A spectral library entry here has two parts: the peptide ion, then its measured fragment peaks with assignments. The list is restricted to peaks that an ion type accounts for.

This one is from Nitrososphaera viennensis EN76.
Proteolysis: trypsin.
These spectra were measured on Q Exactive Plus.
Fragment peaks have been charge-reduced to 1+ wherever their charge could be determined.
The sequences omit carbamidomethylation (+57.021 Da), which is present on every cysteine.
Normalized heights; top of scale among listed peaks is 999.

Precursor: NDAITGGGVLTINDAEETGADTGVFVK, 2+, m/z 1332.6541
230.077: 401 (b2)
273.120: 88 (a3)
301.114: 999 (b3)
393.249: 281 (y3)
414.199: 183 (b4)
515.244: 78 (b5)
549.341: 71 (y5)
650.388: 333 (y6)
686.306: 83 (b8)
757.382: 89 (a9)
765.416: 155 (y7)
768.361: 80 (b9-NH3)
785.379: 269 (b9)
893.470: 268 (y9)
981.501: 80 (b11-H2O)
994.516: 285 (y10)
1123.564: 154 (y11)
1252.592: 140 (y12)
1323.640: 209 (y13)
1438.674: 163 (y14)
1552.718: 594 (y15)
1665.797: 107 (y16)
1766.856: 137 (y17)
1879.918: 110 (y18)
1881.908: 198 (b20-H2O)
Confidence: 0.99